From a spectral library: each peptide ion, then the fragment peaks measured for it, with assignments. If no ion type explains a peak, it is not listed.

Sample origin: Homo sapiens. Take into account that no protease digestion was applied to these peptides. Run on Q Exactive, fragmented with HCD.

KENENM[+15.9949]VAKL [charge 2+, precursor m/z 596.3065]
84.045	11	immonium E-H2O
84.081	100	immonium K-NH3
86.097	42	immonium L/I
101.108	11	a1
102.055	9	immonium E
132.102	9	y1
240.134	45	b2-H2O
258.146	9	b2
260.197	36	y2
331.234	14	y3
381.657	18	b6^2
564.307	62	p-CH4SO^2
587.798	42	p-NH3^2
762.306	18	b6
797.374	9	b7-CH4SO
861.380	15	b7
868.416	17	b8-CH4SO
932.408	43	b8
934.470	17	y8
1063.507	15	y9
Confidence: 0.99

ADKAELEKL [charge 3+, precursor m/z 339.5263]
84.045	11	immonium E-H2O
84.081	26	immonium K-NH3
86.097	100	immonium L/I
102.055	13	immonium E
132.102	15	y1
159.076	6	a2
187.071	5	b2
260.197	5	y2
371.230	5	y3-H2O
389.239	3	y3
415.752	2	y7^2
464.262	2	y8-H2O^2
473.267	6	y8^2
502.327	2	y4
702.404	4	y6
Confidence: 0.99

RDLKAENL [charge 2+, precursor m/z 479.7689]
84.045	15	immonium E-H2O
84.081	26	immonium K-NH3
86.097	100	immonium L/I
87.056	7	immonium N
88.040	7	immonium D
102.055	25	immonium E
132.102	36	y1
173.092	19	int. AE-CO
200.139	7	int. KA
201.087	27	int. AE
228.134	10	y2-H2O
229.118	32	y2-NH3
246.145	32	y2
272.136	14	b2
283.674	13	b5-H2O^2
348.194	6	b6-H2O^2
357.200	33	b6^2
385.220	37	b3
405.709	31	b7-NH3^2
414.222	29	b7^2
470.766	23	p-H2O^2
471.258	52	p-NH3^2
513.319	28	b4
566.343	6	b5-H2O
584.352	22	b5
685.401	12	a6
713.393	67	b6
810.411	11	b7-NH3
827.433	9	b7
Confidence: 0.99